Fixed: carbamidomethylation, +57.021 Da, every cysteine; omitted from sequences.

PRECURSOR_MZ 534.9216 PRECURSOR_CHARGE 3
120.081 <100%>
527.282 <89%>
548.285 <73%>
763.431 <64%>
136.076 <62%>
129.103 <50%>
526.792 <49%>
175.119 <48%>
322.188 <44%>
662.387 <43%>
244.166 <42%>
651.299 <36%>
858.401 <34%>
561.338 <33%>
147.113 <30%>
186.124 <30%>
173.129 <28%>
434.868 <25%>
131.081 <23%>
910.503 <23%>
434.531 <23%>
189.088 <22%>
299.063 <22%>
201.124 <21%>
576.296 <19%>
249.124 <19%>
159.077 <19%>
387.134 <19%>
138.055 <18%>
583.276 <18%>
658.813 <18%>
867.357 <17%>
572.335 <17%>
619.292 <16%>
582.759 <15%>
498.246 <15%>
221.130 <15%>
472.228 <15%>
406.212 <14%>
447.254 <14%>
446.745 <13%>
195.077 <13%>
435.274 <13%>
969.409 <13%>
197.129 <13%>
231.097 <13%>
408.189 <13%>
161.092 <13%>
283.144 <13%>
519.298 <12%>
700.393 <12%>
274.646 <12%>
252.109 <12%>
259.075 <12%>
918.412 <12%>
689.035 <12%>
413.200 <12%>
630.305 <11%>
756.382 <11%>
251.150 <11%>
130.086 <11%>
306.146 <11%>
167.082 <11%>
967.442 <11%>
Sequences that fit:
- TSIHNFM[Oxidation]AHPEFR [99%]
Elemental formula: C71H103N21O20S; Share of listed intensity explained: 28%; Bonds covered: 7 of 12; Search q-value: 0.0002; Protein: Plasma membrane calcium-transporting ATPase 2 (Atp2b2, Q9R0K7); Species: Mus musculus; Measured neutral mass: 1601.743 Da
Peak assignments: 175.119 -> y1; 322.188 -> y2; 548.285 -> y4; 274.646 -> y4++; 756.382 -> y6; 651.299 -> y10++; 434.531 -> y10+++; 472.228 -> y11+++; 189.088 -> b2; 918.412 -> b8; 161.092 -> a2; 120.081 -> imm F; 434.868 -> y10+++ isotope

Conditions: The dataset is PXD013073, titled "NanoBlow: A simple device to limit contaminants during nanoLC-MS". The sample was obtained from Mus musculus. Recorded for this sample: material: brain tryptic digest; dose: 100 ng peptide injected. Proteins were proteolysed with trypsin. The peptide ions were fragmented by HCD; the mass spectrometer was Q Exactive.